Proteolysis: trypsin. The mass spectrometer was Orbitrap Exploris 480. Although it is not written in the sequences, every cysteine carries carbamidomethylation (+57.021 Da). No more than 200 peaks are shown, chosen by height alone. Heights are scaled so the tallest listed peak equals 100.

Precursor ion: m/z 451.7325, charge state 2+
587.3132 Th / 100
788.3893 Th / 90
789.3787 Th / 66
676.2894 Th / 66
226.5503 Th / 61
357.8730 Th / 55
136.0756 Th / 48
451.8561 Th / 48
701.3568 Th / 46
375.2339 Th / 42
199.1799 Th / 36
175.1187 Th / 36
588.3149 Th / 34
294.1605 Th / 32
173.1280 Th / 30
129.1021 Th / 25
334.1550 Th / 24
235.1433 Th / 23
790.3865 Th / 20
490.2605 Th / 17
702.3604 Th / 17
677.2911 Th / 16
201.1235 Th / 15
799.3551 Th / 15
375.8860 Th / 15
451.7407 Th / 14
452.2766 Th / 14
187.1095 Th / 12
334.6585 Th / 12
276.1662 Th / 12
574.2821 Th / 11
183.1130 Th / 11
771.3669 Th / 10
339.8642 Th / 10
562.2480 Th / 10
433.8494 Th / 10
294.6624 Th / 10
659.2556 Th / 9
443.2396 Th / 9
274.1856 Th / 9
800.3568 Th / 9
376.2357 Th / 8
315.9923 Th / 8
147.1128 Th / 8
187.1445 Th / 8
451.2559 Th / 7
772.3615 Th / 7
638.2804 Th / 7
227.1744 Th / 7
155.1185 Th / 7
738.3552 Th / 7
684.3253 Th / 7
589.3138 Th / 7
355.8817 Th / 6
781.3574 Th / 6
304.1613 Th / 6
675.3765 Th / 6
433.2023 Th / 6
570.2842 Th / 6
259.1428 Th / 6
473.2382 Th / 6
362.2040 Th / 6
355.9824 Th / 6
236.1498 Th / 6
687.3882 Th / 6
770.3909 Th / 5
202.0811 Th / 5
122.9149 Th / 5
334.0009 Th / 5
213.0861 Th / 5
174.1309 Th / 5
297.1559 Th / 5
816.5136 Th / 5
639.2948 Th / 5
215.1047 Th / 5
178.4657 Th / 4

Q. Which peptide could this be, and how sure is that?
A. ILNEEER
Probability correct: 0.99
Other contenders: none

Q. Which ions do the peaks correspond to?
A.
175.1187 y1
304.1613 y2
433.2023 y3
562.2480 y4
676.2894 y5
789.3787 y6
227.1744 b2
659.2556 y5-NH3
771.3669 y6-H2O
199.1799 a2
677.2911 y5 M+1
790.3865 y6 M+1
Another precursor seems to contribute: ISNPDVTR/2 at m/z 451.24, with b2 201.1235, y2 276.1662, y3 375.2339, y4 490.2605, y5 587.3132, y6 701.3568, y7 788.3893